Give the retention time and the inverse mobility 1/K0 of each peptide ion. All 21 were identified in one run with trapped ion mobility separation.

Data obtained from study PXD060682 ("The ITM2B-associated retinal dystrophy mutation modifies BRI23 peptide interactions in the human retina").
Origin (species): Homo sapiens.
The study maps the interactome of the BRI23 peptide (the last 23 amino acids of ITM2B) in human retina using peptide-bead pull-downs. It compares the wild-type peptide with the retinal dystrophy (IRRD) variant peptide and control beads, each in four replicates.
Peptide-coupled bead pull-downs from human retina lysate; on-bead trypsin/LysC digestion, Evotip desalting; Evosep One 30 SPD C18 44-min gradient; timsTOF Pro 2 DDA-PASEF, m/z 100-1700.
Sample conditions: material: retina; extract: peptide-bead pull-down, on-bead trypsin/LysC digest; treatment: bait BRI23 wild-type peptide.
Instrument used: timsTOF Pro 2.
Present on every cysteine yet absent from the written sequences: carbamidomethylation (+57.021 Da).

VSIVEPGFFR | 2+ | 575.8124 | 34.2 min | 0.901
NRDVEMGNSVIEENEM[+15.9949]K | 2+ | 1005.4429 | 19.1 min | 1.153
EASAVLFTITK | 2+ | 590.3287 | 32.3 min | 0.894
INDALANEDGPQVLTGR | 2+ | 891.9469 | 25.8 min | 1.102
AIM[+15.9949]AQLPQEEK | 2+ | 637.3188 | 20.2 min | 0.948
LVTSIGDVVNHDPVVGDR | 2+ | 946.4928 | 28.8 min | 1.194
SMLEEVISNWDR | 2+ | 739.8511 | 42.0 min | 1.010
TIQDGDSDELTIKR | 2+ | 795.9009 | 14.9 min | 1.051
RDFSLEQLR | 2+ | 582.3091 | 23.2 min | 0.922
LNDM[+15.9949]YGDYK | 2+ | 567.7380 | 15.6 min | 0.875
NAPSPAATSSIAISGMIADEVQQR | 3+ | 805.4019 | 38.8 min | 1.066
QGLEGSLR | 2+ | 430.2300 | 12.5 min | 0.780
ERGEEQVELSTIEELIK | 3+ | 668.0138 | 41.0 min | 0.918
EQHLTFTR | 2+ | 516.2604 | 12.5 min | 0.844
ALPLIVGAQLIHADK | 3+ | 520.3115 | 37.8 min | 0.885
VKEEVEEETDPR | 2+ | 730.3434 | 7.9 min | 1.003
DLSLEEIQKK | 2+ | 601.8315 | 20.6 min | 0.947
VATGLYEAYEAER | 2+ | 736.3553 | 24.7 min | 1.033
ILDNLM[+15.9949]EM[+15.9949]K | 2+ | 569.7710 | 31.2 min | 0.890
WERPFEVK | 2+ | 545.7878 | 19.2 min | 0.900
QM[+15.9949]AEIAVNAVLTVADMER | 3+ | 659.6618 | 41.7 min | 0.988